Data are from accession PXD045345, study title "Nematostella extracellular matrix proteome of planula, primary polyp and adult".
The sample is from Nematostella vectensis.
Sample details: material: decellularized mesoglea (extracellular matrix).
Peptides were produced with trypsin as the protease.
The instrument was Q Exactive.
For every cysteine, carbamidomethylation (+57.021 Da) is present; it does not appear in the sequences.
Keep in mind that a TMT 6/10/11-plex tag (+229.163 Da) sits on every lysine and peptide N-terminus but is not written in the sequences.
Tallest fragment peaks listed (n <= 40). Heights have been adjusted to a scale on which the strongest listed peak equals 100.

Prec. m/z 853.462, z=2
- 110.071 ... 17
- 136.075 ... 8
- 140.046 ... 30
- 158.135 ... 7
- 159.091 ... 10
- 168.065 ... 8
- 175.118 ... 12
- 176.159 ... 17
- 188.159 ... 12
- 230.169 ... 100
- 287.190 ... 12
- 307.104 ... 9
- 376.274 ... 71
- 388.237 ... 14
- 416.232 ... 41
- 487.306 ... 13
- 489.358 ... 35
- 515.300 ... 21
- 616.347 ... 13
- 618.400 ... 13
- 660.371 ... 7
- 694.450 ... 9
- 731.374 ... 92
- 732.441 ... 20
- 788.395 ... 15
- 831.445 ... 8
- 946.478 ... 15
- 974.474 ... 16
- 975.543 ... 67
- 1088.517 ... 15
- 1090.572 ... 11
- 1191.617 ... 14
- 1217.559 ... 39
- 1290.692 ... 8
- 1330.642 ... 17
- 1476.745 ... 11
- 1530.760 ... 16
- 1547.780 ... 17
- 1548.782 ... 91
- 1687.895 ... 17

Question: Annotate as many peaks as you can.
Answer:
230.169 cleaved tag
731.374 b5
376.274 y1
975.543 y6
416.232 b2
1217.559 b9
489.358 y2
515.300 b3
732.441 y4
1330.642 b10
974.474 b7
788.395 b6
1088.517 b8
946.478 a7
388.237 a2
1191.617 y8
618.400 y3
487.306 a3
616.347 b4
287.190 b1
1090.572 y7
159.091 imm W
1290.692 y9

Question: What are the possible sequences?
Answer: GEVTDGWNEIK
Confidence in the match: 0.99
Alternative assignments: none found

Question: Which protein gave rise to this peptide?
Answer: ADF-H domain-containing protein (NEMVEDRAFT_v1g236923, A7S4X7), residues 8 to 18.

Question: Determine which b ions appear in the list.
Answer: b1, b2, b3, b4, b5, b6, b7, b8, b9 and b10.